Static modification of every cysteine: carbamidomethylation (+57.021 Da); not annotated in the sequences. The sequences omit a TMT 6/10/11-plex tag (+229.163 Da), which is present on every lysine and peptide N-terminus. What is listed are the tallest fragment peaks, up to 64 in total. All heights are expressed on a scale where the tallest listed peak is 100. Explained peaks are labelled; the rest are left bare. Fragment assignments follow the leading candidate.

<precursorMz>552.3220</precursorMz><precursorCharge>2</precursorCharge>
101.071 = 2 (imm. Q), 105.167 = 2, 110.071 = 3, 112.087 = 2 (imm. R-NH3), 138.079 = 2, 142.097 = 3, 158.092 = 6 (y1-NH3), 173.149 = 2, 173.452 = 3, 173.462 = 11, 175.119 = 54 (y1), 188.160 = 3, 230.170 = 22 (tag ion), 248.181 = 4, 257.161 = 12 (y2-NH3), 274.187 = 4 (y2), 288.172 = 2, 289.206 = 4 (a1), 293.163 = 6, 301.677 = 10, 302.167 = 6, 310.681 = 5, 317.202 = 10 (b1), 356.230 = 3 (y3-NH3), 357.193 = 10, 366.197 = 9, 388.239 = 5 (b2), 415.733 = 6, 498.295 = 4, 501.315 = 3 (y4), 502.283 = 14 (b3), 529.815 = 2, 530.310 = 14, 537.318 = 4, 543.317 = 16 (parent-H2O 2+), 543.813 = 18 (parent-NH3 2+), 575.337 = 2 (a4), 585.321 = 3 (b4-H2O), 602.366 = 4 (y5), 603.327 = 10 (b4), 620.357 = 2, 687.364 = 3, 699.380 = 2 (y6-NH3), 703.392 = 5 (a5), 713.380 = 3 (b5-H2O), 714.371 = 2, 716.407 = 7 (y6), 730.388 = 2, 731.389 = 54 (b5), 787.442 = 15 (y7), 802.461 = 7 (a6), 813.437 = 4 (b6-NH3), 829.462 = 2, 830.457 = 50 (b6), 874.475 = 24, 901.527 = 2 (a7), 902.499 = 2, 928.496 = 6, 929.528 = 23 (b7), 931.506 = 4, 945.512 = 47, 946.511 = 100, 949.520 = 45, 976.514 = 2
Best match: SANTQVVR
Estimated confidence: 99%
Calculated monoisotopic mass: 1102.6298 Da
Mass error: -0.3 ppm
Bond coverage: 7 of 7
From protein: Rho GTPase-activating protein 1 (ARHGAP1, Q07960)
Protein positions: 284-291
Organism: Homo sapiens
Precursor neutral mass: 1102.629 Da
Order not shown by the fragments: none

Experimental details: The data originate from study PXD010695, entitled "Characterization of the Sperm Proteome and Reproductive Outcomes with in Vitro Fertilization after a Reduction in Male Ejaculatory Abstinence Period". The biological material was derived from Homo sapiens. The sample: material: sperm from semen; clinical group: normal. Proteolytic enzyme: trypsin. For these measurements the instrument was Orbitrap Fusion and fragmentation was done by HCD.